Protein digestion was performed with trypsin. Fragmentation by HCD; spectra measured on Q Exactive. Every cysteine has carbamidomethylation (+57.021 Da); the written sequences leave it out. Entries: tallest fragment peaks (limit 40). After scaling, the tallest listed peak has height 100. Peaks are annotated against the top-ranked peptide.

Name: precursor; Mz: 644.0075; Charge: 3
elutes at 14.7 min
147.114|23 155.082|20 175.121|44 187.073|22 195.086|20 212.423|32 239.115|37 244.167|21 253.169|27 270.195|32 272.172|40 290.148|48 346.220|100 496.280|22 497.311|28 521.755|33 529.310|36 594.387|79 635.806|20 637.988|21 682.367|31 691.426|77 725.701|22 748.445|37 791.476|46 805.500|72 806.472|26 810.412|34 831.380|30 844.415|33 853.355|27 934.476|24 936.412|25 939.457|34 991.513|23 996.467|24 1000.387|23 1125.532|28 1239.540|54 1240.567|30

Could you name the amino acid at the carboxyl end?
Lysine, written K.

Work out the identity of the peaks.
  147.11 y(1)
  244.17 y(2)
  497.31 y(4)
  691.43 y(6)
  346.22 y(6)(2+)
  748.45 y(7)
  991.51 y(10)
  270.20 b(2)
  496.28 b(4)
  810.41 b(7)
  939.46 b(8)
  996.47 b(9)
  1125.53 b(10)
  1239.54 b(12)
  253.17 b(2)-NH3
  175.12 b(3)-H2O(2+)
  637.99 precursor-H2O(3+)
  155.08 internal-GP
  187.07 internal-EG

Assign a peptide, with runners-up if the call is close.
1. LRPEGEQEGEGGPPPRPK: confident